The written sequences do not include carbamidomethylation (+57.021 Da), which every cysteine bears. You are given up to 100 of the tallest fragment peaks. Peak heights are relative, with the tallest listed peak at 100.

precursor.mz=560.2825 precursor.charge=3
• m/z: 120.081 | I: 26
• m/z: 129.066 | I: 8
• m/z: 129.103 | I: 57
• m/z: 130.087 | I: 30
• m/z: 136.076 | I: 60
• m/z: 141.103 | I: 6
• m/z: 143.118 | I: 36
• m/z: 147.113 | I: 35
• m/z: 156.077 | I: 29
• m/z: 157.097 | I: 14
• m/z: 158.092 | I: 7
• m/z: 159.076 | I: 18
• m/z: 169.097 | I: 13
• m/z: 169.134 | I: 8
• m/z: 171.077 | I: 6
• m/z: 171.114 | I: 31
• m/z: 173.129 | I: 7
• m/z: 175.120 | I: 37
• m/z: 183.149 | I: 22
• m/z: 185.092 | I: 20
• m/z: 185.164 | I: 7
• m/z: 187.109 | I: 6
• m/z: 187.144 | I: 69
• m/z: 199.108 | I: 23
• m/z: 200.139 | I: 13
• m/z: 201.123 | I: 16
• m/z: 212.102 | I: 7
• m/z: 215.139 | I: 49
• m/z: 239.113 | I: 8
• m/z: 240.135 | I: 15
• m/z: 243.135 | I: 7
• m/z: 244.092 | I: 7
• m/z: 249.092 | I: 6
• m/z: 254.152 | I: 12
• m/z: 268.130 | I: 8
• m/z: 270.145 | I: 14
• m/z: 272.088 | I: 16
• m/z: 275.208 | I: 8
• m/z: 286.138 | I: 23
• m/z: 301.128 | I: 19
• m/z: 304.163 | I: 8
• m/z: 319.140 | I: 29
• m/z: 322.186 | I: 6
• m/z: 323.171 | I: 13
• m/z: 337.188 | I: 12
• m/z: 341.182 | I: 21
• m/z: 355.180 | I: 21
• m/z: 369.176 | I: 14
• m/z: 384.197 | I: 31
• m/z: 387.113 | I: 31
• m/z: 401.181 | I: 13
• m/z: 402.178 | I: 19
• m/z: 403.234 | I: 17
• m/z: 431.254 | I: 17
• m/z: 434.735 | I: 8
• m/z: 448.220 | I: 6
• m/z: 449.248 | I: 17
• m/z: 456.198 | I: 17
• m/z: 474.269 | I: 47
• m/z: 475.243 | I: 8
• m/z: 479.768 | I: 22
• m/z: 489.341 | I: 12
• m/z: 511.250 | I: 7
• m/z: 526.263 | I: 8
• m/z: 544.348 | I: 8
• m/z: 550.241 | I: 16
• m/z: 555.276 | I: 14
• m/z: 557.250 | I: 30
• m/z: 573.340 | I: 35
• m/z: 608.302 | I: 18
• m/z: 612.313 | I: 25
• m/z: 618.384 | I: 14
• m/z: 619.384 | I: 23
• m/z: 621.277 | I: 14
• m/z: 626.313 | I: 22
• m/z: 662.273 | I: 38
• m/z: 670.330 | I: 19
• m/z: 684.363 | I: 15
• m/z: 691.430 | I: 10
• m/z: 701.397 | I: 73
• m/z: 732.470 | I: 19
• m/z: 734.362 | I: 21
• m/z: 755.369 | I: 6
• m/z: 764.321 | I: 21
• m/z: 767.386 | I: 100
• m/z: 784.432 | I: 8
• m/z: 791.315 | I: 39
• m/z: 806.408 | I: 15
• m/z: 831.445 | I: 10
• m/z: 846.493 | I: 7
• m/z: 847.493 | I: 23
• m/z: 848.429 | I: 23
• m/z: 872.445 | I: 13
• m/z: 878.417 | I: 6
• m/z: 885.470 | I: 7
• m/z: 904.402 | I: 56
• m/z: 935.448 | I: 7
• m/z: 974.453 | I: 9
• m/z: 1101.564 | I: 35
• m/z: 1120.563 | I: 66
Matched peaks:
Y immonium 136.076
y1 156.077
a2 171.114
b2 199.108
internal PAA 240.135
b3-H2O 268.130
internal TPA 270.145
b3 286.138
y2-H2O 301.128
y2 319.140
internal TPAA 341.182
b4-H2O 369.176
y6 2+ 384.197
internal THY 402.178
y7 2+ 448.220
internal PLTH 449.248
y3 456.198
internal PAATGQ 526.263
b6 555.276
y4 557.250
b7-H2O 608.302
internal PLTHY 612.313
b7 626.313
y5 670.330
y6 767.386
y7-NH3 878.417
Interpretation: TPSTPAATGQPLTHYH, probability 90%
Formula: C74H111N21O24
Calculated mass: 1677.8111 Da
Protein: Reticulon-like protein (SMACR_00989, A0A8S8ZN34)
Position in protein: 74-89
Protein's organism: Sordaria macrospora
Cleavage: one end was not made by the enzyme
Residues whose order the peaks leave open: T1-P2, T4-A6, T8-G9

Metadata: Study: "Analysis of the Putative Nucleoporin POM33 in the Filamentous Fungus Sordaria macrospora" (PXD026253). This sample is of Sordaria macrospora origin. The sample: material: mycelium; medium: biomalt maize medium (BMM), liquid; time: 3 days growth; extract: anti-TagRFP-T pulldown, in-gel tryptic digest. Proteolytic enzyme: trypsin. Spectrometer: Q Exactive HF. The peak lists were processed by MaxQuant, which moves fragments of known charge to their 1+ m/z.